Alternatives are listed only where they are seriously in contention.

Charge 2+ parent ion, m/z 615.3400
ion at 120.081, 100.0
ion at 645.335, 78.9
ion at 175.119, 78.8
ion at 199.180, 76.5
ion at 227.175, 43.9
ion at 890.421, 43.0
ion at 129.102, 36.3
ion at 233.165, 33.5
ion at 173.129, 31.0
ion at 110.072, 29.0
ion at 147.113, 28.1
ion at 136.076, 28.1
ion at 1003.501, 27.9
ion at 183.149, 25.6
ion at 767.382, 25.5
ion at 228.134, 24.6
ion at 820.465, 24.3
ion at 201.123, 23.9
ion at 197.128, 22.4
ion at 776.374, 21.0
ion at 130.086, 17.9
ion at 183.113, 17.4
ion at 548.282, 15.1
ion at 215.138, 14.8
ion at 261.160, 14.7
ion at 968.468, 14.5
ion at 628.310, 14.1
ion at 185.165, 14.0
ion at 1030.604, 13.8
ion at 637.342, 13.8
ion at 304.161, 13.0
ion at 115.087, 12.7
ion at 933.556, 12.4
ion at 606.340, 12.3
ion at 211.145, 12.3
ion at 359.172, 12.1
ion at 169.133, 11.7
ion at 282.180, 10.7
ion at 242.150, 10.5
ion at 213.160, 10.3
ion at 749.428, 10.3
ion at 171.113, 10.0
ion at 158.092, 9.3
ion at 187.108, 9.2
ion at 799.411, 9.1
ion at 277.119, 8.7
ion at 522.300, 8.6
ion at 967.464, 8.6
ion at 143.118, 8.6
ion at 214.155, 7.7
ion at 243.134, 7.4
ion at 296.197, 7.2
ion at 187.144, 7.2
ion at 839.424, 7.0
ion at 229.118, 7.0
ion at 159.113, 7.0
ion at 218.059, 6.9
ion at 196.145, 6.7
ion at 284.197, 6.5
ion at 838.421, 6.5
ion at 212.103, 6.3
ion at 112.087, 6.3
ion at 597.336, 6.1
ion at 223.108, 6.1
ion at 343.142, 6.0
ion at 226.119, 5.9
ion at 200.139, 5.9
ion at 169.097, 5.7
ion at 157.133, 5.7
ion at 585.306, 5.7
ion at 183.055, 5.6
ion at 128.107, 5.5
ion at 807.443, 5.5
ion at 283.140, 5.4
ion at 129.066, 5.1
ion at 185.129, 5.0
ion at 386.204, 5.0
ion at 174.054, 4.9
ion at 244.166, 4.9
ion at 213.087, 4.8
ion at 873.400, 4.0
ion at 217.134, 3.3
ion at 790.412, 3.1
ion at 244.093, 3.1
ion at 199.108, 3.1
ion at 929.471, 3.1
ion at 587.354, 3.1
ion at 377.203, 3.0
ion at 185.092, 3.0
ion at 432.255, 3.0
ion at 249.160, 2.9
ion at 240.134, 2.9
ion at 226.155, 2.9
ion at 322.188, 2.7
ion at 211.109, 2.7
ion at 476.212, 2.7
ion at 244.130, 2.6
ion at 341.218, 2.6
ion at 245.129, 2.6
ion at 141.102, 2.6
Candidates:
* LLINMPPFER, probability 99%
Chemical formula: C57H92N14O14S
Monoisotopic mass: 1228.6638 Da
Error: +1.3 ppm
Neutral mass: 1228.665 Da
Matched peaks: imm(R-NH3) = 112.087 | imm(F) = 120.081 | y1-NH3 = 158.092 | y1 = 175.119 | a2 = 199.180 | b2 = 227.175 | y2 = 304.161 | internal-LIN = 341.218 | internal-NMP = 343.142 | internal-INM = 359.172 | y4 = 548.282 | y5-NH3 = 628.310 | y5 = 645.335 | y6 = 776.374 | y7 = 890.421 | y8 = 1003.501

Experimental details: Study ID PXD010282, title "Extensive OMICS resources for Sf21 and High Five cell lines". The study's record names Spodoptera frugiperda and Trichoplusia ni. Sample conditions: strain: Sf21; material: cells; extract: tryptic peptides, high pH reversed-phase prefractionated; method: MaxQuant Andromeda peak list, HCD FTMS. The protease here was trypsin. The software merged each recognised isotope cluster into one peak at charge 1.